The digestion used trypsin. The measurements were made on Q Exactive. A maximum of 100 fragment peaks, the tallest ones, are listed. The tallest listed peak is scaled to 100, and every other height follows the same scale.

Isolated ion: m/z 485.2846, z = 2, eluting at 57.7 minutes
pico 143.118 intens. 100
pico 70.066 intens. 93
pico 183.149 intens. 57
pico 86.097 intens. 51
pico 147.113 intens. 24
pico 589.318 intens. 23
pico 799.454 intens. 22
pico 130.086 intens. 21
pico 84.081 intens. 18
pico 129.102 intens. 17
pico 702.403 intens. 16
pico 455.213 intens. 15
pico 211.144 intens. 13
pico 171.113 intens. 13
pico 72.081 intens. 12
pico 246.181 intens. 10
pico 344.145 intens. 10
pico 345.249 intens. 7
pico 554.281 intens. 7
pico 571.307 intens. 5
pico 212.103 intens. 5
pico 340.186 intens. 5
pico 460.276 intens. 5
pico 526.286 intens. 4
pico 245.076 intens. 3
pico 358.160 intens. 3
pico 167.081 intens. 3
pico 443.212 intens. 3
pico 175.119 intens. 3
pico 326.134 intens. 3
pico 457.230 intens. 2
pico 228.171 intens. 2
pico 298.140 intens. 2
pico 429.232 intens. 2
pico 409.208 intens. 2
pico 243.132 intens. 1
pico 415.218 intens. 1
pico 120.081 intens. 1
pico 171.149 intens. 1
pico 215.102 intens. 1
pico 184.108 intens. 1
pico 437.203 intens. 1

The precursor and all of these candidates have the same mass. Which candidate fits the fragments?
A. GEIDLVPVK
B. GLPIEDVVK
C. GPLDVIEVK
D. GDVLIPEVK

B fits best.

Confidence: 99%
Ion assignments: 70.066 imm(P); 72.081 imm(V); 84.081 imm(K-NH3); 86.097 imm(L/I); 129.102 y1-H2O; 130.086 y1-NH3; 143.118 a2; 147.113 y1; 171.113 b2; 183.149 int LP-CO; 211.144 int LP; 215.102 int DV; 228.171 y2-H2O; 243.132 int IE; 245.076 int ED; 246.181 y2; 326.134 int EDV-H2O; 340.186 int PIE; 344.145 int EDV; 345.249 y3; 358.160 int IED; 443.212 int EDVV; 455.213 int PIED; 457.230 int IEDV; 460.276 y4; 554.281 int PIEDV; 571.307 y5-H2O; 589.318 y5; 702.403 y6; 799.454 y7